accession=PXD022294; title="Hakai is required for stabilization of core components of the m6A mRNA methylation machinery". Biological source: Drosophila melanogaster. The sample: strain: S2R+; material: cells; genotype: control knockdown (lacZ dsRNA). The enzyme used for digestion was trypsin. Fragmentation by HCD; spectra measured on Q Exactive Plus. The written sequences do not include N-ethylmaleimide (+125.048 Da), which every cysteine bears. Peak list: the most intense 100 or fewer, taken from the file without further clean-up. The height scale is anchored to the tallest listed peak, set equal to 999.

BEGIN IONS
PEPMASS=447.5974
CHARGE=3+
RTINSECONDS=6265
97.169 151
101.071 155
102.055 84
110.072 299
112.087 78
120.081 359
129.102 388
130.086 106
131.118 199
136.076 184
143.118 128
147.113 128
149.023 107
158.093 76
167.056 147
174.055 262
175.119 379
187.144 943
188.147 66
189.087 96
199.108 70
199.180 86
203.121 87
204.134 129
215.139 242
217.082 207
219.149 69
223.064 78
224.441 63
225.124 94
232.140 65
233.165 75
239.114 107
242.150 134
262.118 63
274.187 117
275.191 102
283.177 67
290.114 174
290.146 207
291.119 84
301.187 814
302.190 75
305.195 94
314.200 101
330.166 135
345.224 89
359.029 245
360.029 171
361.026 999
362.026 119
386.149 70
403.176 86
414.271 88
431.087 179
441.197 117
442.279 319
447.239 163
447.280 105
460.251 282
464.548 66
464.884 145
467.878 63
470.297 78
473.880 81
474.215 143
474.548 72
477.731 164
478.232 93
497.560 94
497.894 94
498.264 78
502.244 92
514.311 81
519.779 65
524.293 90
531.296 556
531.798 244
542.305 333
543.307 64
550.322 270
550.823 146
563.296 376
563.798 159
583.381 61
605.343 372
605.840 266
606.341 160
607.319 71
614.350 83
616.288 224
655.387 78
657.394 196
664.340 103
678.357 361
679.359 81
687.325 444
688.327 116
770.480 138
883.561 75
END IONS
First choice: IQSELIDKIPGK
Estimated confidence: very high
PTMs: none
Molecular formula: C60H105N15O19
Precursor mass error: -0.6 ppm
Bonds covered: 9 of 11
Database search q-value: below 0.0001
Neutral mass: 1339.770 Da
Fragment assignments:
ion	m/z
imm(Q)	101.071
imm(E)	102.055
y_1-H2O	129.102
y_1-NH3	130.086
y_1	147.113
y_2	204.134
b_2-NH3	225.124
b_2	242.150
y_3-H2O	283.177
y_3	301.187
y_3 isotope	302.190
y_4	414.271
b_4-NH3	441.197
y_8 2+	442.279
y_10 2+	550.322
y_10 2+ isotope	550.823
y_11-H2O 2+	605.343
y_11-H2O 2+ isotope	605.840
y_11-H2O 2+ 2nd isotope	606.341
y_11 2+	614.350
y_6	657.394
y_7	770.480
y_8	883.561
Looks chimeric with: GRLNTLANVCR (3+, m/z 447.91): y_1 175.119, y_2 403.176, y_3 502.244, b_5 542.305, y_4 616.288, b_6 655.387, y_5 687.325